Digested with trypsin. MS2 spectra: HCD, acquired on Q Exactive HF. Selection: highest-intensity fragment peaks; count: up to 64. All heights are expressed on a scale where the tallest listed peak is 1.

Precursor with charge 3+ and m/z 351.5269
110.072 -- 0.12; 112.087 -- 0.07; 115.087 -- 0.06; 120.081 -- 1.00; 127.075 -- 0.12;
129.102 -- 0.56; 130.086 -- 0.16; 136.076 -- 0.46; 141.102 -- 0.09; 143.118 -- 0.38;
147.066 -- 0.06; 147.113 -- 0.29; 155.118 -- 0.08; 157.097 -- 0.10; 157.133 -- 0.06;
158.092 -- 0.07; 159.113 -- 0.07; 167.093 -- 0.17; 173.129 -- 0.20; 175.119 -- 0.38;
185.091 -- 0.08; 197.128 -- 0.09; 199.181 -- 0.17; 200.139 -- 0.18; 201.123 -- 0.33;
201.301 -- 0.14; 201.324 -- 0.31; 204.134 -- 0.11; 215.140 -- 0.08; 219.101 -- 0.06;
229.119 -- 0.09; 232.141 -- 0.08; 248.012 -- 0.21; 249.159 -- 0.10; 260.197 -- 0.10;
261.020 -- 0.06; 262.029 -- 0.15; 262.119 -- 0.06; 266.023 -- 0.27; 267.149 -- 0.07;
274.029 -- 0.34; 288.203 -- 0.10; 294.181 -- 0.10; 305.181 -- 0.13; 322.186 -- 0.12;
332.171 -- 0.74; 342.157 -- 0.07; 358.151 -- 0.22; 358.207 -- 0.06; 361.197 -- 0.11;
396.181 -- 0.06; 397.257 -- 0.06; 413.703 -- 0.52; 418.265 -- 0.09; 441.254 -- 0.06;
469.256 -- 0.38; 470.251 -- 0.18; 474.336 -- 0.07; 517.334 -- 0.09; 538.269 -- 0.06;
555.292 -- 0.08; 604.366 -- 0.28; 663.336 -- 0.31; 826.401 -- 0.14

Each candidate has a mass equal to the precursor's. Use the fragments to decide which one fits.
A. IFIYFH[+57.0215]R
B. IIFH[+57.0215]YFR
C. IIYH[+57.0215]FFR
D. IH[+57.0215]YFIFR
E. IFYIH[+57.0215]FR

IIYH[+57.0215]FFR, listed as C. Matched b and y ions by option: 2 for A, 5 for B, 7 for C, 3 for D and 3 for E.

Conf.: 0.90
Peak assignments: {"120.08": "imm. F", "332.17": "y4^2", "413.70": "y5^2", "136.08": "imm. Y", "469.26": "y3", "175.12": "y1", "663.34": "y4", "199.18": "a2", "826.40": "y5", "110.07": "imm. H", "322.19": "y2", "112.09": "imm. R-17", "158.09": "y1-17"}